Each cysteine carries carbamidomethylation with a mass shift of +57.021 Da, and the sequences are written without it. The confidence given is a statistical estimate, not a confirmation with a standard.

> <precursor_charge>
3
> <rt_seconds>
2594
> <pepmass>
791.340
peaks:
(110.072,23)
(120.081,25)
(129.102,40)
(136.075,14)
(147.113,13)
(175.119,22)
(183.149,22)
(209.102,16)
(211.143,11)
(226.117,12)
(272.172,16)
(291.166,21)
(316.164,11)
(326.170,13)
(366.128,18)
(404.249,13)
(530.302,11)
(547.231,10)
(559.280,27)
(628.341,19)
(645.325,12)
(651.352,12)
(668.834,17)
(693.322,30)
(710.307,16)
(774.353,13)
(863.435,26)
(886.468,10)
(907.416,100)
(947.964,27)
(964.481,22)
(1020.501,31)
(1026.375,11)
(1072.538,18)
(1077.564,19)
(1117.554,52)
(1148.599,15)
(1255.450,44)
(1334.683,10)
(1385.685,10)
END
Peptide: DKSTN[Deamidated]CFGDNDPIDVCEIGSK, high, 85%
Molecular formula: C96H150N26O40S2
Calculated mass: 2370.9944 Da
Explained intensity: 56%
From protein: Inorganic pyrophosphatase 2, mitochondrial (PPA2, Q9H2U2)
Position in protein: 156-176
Order not shown by the fragments: D1-N5, C6-D9, N10-D11, D14-V15, C16-E17, G19-S20
What each peak is: {"907.416": "y8+", "1117.554": "y10+", "1255.450": "b11+", "129.102": "y1-H2O+", "1020.501": "y9+", "693.322": "y6+", "559.280": "y10++", "120.081": "Imm-F", "183.149": "internal-PI-CO", "291.166": "y3+", "326.170": "internal-DPI", "147.113": "y1+", "404.249": "y4+", "226.117": "b2-H2O+", "1026.375": "b9+", "211.143": "internal-PI", "547.231": "b5+"}

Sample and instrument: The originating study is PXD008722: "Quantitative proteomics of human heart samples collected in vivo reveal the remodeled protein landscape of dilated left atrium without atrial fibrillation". The sample originates from Homo sapiens. Conditions of this sample: material: right atrium biopsy; clinical group: mitral valve regurgitation; fraction: 2. Digestion enzyme: trypsin. Data were collected with HCD fragmentation on Q Exactive.